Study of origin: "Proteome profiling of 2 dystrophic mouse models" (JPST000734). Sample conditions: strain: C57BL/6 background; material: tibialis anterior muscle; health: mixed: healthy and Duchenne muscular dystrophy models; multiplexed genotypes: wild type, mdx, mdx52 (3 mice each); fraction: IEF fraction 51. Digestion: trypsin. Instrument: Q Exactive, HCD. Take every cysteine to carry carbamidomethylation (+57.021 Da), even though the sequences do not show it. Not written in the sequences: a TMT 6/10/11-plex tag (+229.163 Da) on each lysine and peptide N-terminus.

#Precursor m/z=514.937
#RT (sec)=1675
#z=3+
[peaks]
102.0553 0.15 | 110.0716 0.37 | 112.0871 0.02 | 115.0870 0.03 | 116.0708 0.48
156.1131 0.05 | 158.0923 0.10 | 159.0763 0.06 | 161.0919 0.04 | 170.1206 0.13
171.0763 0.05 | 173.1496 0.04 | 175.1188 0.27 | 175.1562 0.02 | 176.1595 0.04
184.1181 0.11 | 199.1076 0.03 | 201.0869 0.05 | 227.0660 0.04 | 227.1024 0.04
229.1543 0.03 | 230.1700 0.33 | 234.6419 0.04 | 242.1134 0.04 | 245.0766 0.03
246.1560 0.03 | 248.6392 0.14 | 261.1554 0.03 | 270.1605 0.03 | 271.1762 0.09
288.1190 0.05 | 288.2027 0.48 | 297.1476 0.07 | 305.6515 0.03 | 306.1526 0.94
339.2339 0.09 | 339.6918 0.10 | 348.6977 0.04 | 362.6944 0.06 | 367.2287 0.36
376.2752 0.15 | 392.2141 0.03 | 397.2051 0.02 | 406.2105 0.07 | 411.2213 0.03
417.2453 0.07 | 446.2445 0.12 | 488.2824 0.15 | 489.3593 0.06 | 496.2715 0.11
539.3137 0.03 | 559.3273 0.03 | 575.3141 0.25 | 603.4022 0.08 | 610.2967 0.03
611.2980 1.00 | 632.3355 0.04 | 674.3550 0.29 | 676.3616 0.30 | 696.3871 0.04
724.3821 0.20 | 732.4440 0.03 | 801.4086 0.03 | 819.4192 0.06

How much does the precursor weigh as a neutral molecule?
Taking the proton mass 1.00728 off the m/z and then multiplying by 3 gives 1541.789 Da.

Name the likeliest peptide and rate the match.
#1 HEDLE[+14.0157]TSAELR, probability 0.90

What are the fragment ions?
imm. E: 102.0553
imm. H: 110.0716
imm. R-NH3: 112.0871
y1-NH3: 158.0923
int(SA): 159.0763
y1: 175.1188
b1++: 184.1181
int(AE): 201.0869
int(ED-H2O): 227.0660
cleaved tag: 230.1700
int(ED): 245.0766
b2++: 248.6392
y2-NH3: 271.1762
int(SAE): 288.1190
y2: 288.2027
b3-H2O++: 297.1476
b3++: 306.1526
a1: 339.2339
b4++: 362.6944
b1: 367.2287
y3: 417.2453
y4: 488.2824
b2: 496.2715
y5: 575.3141
b3: 611.2980
y6: 676.3616
a4: 696.3871
b4: 724.3821
y7-H2O: 801.4086
y7: 819.4192

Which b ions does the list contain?
b1, b2, b3 and b4.

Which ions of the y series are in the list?
y1, y2, y3, y4, y5, y6 and y7.

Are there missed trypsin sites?
There are none.

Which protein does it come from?
Titin (Ttn, A2ASS6), residues 9706 to 9716.